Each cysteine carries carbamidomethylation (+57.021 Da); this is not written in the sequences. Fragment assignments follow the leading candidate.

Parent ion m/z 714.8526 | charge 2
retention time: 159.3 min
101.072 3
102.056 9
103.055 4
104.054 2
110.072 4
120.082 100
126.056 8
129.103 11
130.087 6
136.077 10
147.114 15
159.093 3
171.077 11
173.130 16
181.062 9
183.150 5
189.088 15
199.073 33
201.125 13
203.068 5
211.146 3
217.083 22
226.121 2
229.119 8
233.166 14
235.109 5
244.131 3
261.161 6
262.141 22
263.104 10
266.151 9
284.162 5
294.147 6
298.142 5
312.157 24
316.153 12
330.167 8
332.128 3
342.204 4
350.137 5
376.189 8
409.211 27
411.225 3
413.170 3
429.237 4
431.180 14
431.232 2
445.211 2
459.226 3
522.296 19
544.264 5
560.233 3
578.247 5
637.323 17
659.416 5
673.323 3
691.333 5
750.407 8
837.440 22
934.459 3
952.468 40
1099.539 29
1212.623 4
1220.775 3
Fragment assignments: 102.056 -> a1, 120.082 -> Imm-F, 129.103 -> y1-H2O, 130.087 -> y1-NH3, 147.114 -> y1, 173.130 -> int(SL-CO), 189.088 -> a2, 199.073 -> b2-H2O, 201.125 -> int(SL), 203.068 -> int(DS), 217.083 -> b2, 229.119 -> int(LD), 233.166 -> int(LF-CO), 235.109 -> int(FD-CO), 244.131 -> y2-H2O, 261.161 -> int(LF), 262.141 -> y2, 263.104 -> int(FD), 298.142 -> int(DSL-H2O), 312.157 -> b3-H2O, 316.153 -> int(DSL), 330.167 -> b3, 332.128 -> int(FDS-H2O), 342.204 -> int(LDL), 350.137 -> int(FDS), 376.189 -> int(LFD), 409.211 -> y3, 429.237 -> int(SLDL), 431.180 -> int(DSLD), 459.226 -> b4-H2O, 522.296 -> y4, 637.323 -> y5, 750.407 -> y6, 837.440 -> y7, 934.459 -> y8-H2O, 952.468 -> y8, 1099.539 -> y9, 1212.623 -> y10
Leading candidate: ESLFDSLDLFDK (confidence 99%)
PTMs: none
Elemental formula: C65H97N13O23
Precursor error: +6.0 ppm
Share of listed intensity explained: 82%
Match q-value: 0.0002
From protein: Meiotic sister chromatid recombination protein 1 (CAALFM_CR09140CA, A0A1D8PTW2)
Location: 210-221
Observed mass: 1427.691 Da
Stretches of unproven order: E1-S2

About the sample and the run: The sample originates from Candida albicans. Recorded for this sample: material: isolated mitochondria; extract: FASP trypsin digest. Digestion: trypsin. Fragmentation by HCD; spectra measured on LTQ Orbitrap Elite.